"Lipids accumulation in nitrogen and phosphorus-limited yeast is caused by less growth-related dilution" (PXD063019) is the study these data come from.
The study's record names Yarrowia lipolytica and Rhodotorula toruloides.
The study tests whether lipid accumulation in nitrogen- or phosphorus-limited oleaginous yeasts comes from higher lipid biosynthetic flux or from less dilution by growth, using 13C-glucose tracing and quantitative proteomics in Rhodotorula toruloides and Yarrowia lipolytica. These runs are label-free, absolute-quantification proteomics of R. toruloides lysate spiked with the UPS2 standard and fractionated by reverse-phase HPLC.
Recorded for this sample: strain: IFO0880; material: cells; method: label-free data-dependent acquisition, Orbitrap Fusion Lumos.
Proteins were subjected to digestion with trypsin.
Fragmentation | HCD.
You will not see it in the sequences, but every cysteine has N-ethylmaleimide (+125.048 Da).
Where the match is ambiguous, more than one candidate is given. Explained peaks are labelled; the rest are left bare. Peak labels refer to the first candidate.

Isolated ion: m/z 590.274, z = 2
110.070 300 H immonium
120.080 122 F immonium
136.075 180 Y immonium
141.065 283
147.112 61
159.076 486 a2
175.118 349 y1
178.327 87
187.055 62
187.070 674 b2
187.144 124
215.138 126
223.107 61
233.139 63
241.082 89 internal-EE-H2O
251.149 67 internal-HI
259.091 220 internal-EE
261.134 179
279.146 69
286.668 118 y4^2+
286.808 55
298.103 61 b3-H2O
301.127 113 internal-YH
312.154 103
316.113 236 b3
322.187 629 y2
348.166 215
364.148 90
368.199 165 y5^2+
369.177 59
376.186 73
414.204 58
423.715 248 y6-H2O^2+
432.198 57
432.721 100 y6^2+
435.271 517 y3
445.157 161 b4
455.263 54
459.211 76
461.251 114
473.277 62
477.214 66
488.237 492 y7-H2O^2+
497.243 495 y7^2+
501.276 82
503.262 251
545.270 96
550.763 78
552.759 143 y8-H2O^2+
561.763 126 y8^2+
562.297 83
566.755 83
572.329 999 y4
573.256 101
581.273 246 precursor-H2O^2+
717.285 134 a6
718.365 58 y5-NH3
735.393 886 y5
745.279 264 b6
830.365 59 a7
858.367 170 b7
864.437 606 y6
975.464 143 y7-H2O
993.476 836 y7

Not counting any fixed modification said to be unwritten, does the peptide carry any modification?
No reportable modification.

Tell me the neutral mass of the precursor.
From (m/z − 1.00728) × 2 we get 1178.533 Da.

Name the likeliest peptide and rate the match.
GEEEYHIFR (firm)

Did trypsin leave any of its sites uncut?
Zero missed sites.

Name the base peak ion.
You are looking at y4 at m/z 572.329, which corresponds to the last 4 residues (HIFR), charge 1+.

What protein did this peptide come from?
RHTO0S05e05402g1_1 (RHTO0S_05e05402g, A0A061B0S9, Rhodotorula toruloides), residues 87 to 95; number of other genes with the same peptide: 1.